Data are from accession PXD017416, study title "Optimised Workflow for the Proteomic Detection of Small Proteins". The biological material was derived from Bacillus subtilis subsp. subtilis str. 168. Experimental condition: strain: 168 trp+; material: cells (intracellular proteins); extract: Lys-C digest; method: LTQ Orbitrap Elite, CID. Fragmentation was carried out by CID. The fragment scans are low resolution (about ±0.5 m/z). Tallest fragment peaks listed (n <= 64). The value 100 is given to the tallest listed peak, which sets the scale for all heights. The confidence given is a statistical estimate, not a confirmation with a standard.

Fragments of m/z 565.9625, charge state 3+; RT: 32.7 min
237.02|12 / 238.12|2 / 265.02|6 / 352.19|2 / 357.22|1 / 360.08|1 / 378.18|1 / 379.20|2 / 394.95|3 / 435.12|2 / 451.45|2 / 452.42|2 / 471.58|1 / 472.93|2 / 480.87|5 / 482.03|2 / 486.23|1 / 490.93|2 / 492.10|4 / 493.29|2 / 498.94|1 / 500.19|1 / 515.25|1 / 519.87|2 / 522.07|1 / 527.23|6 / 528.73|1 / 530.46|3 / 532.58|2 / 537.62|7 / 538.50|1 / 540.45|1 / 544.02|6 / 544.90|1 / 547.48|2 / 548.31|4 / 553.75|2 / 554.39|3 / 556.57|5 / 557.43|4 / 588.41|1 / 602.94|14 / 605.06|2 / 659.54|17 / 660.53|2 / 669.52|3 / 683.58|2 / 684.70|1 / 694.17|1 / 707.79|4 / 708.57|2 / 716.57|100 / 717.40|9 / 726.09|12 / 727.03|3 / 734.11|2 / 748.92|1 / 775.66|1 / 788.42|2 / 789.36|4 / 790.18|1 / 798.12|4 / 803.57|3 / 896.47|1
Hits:
#1 TYNLMIGDRTAEAIK | 99%
Modified residues: none | Chemical formula: C73H122N20O24S | Precursor mass error: -0.3 ppm | Backbone bonds with an ion: 6 of 14 | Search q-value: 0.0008 | Protein match: Cell shape-determining protein MreB (mreB, Q01465) | Position in protein: 198-212 | Protein's organism: Bacillus subtilis
Marked peaks:
  237.02 a2
  265.02 b2
  394.95 y7^2
  480.87 y9^2
  492.10 b4
  602.94 y11^2
  659.54 y12^2
  716.57 y13^2
  788.42 y7
  798.12 y14^2